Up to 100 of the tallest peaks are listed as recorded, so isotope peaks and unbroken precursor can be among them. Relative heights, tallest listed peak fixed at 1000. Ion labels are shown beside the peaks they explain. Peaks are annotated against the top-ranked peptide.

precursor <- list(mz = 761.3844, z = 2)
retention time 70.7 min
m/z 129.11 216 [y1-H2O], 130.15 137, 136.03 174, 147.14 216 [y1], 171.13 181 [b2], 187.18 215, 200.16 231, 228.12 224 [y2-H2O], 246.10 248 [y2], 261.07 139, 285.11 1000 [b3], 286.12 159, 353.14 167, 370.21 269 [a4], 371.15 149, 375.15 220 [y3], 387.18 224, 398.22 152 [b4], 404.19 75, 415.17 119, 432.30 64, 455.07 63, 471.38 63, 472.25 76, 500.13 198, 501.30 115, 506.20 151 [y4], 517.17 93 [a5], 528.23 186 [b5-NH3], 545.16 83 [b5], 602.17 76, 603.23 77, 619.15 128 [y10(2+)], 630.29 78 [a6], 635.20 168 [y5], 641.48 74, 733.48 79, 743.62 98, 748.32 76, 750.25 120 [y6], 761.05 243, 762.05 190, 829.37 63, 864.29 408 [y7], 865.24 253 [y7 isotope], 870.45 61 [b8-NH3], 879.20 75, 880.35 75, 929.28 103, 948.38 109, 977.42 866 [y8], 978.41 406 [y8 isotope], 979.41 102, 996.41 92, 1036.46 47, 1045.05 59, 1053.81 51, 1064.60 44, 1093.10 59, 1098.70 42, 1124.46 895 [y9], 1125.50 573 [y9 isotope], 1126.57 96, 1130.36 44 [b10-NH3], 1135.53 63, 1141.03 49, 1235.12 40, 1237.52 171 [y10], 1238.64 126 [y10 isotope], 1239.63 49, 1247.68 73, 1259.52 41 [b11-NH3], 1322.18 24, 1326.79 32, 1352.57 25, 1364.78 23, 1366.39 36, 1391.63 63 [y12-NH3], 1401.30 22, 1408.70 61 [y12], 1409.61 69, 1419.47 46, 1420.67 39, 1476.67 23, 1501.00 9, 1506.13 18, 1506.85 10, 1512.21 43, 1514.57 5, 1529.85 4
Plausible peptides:
#1 LGNLFLNDEMEVK: 0.99
Elemental formula: C67H108N16O22S; Monoisotopic mass: 1520.7545 Da; Bond coverage: 12 of 12; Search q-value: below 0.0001; Order not shown by the fragments: none

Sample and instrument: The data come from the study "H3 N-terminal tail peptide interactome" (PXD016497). Organism: Xenopus laevis. Sample conditions: material: egg extract; extract: biotinylated H3.3 N-terminal tail peptide pull-down, streptavidin beads. Proteolysis was carried out with trypsin. Instrument = Orbitrap Fusion; fragmentation = HCD. Fragments were measured at unit resolution, so match them within 0.5 m/z.